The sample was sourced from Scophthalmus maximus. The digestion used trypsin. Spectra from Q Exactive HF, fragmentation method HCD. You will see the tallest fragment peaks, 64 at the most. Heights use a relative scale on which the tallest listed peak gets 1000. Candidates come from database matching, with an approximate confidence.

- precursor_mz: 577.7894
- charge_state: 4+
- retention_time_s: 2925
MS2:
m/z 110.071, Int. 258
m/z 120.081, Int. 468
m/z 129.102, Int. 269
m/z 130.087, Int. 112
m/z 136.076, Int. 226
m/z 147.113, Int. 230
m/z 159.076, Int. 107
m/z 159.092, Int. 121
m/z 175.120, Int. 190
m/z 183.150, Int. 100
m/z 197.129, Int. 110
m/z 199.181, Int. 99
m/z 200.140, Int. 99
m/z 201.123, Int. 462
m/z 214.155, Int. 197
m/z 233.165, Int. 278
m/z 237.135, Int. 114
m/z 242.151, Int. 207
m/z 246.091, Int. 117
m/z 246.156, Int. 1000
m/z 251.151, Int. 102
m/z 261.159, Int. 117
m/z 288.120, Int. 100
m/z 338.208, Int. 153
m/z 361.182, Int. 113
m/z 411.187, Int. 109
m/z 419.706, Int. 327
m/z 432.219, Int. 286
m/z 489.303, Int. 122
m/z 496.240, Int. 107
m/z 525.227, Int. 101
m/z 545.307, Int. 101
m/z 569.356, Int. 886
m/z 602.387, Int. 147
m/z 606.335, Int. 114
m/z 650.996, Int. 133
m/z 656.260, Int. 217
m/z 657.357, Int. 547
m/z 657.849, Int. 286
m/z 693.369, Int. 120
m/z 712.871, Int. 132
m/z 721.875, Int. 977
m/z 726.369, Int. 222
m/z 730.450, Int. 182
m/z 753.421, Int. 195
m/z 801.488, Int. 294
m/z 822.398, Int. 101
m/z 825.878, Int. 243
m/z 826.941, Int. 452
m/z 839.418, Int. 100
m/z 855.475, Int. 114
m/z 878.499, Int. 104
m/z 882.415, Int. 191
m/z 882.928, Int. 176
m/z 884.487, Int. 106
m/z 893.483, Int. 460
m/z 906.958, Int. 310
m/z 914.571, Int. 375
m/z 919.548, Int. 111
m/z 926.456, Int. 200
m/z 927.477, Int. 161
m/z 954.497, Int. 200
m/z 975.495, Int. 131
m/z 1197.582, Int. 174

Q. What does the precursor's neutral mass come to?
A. First m/z − 1.00728, then × 4: 2307.128 Da.

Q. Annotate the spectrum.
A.
  175.120 y1 +R
  246.156 y2 +A
  361.182 y3 +D
  432.219 y4 +A
  545.307 y5 +L
  884.487 y8 +PEL
  657.357 y11^2 +C[+57.0215]LR
  721.875 y12^2 +E
  826.941 y14^2 +PI
  906.958 y15^2 +C[+57.0215]
  975.495 y16^2 +H
  726.369 y18^3 +NI
  246.091 b2 +MN
  496.240 b4 +IH
  656.260 b5 +C[+57.0215]
  825.878 b13^2
  882.415 b14^2 +L
  712.871 y12-H2O^2
  525.227 internal NIHC[+57.0215]
  110.071 H immonium

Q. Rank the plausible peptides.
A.
  MNIHC[+57.0215]PIEC[+57.0215]LRPELLADAR (0.99)

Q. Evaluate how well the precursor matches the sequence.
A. Against the calculated m/z of 577.7894, the error is -0.1 ppm.

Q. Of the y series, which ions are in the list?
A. y1, y2, y3, y4, y5, y8, y11, y12, y14, y15, y16 and y18.

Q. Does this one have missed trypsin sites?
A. None present.